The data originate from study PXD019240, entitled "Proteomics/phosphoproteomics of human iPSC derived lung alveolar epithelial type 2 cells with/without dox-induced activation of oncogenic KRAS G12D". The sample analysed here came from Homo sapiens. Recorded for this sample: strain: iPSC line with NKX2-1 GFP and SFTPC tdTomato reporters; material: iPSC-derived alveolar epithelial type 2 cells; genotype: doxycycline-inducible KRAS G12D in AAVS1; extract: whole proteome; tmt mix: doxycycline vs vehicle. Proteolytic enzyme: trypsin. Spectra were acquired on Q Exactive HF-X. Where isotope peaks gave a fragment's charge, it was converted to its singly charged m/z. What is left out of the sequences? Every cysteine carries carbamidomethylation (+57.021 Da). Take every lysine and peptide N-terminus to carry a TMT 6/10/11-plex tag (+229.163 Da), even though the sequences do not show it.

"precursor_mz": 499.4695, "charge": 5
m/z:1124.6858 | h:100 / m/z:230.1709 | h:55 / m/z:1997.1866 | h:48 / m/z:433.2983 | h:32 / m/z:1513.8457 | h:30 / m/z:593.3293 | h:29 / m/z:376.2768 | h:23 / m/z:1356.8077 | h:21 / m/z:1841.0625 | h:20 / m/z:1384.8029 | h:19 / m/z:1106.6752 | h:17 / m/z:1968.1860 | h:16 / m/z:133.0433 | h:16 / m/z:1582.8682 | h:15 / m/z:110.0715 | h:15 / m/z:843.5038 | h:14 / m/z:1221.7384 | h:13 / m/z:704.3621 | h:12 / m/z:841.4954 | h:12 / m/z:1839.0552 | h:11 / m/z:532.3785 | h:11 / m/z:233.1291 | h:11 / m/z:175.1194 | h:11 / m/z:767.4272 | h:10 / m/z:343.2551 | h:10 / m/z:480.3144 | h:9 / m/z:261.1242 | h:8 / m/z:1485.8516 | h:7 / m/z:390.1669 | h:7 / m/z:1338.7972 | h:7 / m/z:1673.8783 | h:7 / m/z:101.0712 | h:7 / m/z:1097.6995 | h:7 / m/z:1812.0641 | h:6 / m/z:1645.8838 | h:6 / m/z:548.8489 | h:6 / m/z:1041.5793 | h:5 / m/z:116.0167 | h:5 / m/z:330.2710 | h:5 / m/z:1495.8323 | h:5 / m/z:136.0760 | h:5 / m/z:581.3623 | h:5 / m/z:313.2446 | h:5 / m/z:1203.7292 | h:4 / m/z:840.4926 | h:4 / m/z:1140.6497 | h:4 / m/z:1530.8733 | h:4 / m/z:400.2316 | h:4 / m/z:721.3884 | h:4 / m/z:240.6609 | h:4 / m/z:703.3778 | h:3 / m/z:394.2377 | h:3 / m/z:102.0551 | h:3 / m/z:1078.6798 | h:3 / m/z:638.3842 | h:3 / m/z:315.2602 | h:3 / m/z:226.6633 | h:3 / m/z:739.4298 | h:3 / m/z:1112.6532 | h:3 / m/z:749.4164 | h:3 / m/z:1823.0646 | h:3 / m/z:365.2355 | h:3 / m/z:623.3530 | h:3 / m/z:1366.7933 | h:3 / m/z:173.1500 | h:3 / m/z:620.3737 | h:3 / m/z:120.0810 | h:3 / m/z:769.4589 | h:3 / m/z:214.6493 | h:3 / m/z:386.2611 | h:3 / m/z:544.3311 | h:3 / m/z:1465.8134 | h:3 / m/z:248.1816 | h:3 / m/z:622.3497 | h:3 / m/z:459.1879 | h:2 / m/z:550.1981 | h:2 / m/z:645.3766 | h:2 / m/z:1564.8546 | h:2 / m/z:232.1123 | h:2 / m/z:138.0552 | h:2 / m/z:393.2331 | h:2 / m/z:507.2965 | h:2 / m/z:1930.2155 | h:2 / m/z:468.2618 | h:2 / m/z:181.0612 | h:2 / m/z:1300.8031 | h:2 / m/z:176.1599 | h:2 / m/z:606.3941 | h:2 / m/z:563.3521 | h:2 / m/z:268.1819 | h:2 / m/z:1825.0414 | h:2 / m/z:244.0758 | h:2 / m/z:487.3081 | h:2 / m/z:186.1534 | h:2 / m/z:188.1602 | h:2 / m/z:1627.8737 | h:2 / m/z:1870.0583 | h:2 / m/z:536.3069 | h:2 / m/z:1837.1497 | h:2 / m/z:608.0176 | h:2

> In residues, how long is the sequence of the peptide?
Length: 15 residues.

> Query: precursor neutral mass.
2492.311 Da; that is (m/z − 1.00728) times 5.

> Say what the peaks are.
ion	m/z
y1 +K	376.2768
y2 +G	433.2983
y3 +C	593.3293
y4 +Q	721.3884
b1 +I	343.2551
b2 +H	480.3144
b2^2	240.6609
b3 +T	581.3623
b4 +G	638.3842
b5 +E	767.4272
b6 +K	1124.6858
b7 +P	1221.7384
b8 +Y	1384.8029
b9 +E	1513.8457
b10 +C	1673.8783
y4-H2O	703.3778
y4-NH3	704.3621
b3-H2O	563.3521
b4-H2O	620.3737
b5-H2O	749.4164
b6-H2O	1106.6752
b7-H2O	1203.7292
b8-H2O	1366.7933
b9-H2O	1495.8323
a1	315.2602
a5	739.4298
a8	1356.8077
a9	1485.8516
a10	1645.8838
int(PY-CO)	233.1291
int(PY)	261.1242
int(PYE)	390.1669
int(EK)	487.3081
int(GEK)	544.3311
int(PYEC)	550.1981
int(TGEK)	645.3766
immonium Q	101.0712
immonium E	102.0551
immonium H	110.0715
immonium C(cam)	133.0433
immonium Y	136.0760
cleaved tag	230.1709

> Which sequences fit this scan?
IHTGEKPYECVQCGK
Confidence: 99%

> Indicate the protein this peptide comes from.
Zinc finger protein 24 (ZNF24, P17028), residues 328 to 342.

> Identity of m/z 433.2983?
m/z 433.2983, ion y2, the last 2 residues (GK), charge 1+.

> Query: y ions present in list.
y1, y2, y3 and y4.

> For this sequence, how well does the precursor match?
The m/z calculates to 499.4698, so the error is -0.5 ppm.